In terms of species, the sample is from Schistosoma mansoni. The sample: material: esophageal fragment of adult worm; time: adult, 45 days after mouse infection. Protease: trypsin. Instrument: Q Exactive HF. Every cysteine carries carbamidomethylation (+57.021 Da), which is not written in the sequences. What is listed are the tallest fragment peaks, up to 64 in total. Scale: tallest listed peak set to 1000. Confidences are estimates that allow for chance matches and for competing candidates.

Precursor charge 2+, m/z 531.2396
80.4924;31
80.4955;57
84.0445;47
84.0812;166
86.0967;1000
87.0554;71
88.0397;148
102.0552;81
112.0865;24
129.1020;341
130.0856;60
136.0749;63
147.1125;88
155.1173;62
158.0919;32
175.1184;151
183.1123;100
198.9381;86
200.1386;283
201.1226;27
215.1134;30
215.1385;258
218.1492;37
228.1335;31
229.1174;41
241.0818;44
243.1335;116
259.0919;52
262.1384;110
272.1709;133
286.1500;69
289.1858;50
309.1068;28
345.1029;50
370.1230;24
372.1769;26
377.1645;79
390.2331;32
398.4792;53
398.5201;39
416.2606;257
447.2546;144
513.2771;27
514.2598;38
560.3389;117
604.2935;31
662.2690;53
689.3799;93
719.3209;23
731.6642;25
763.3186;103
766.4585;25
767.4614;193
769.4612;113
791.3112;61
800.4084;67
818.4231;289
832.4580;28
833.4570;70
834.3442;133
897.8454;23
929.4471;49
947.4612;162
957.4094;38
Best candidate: NLDDNIDDK
Chance of being right: 0.99
Next best: none
Molecular formula: C42H68N12O20 | Protein match: Polyadenylate-binding protein (G4VQ61) | Protein positions: 302-310 | Neutral mass: 1060.465 Da | Residues whose order the peaks leave open: N1-L2, N5-I6
Identified fragments:
  84.0812 imm. K-NH3
  86.0967 imm. L/I
  87.0554 a1
  88.0397 imm. D
  129.1020 y1-H2O
  130.0856 y1-NH3
  147.1125 y1
  200.1386 a2
  228.1335 b2
  262.1384 y2
  345.1029 DDN internal
  377.1645 y3
  604.2935 y5
  719.3209 y6
  834.3442 y7
Apparently also in the isolation window: IEEELGTAAK [z=2] - y2 218.1492, b2 243.1335, y3 289.1858, b3 372.1769, y4 390.2331, y5 447.2546, y6 560.3389, y7 689.3799, y8 818.4231, y9 947.4612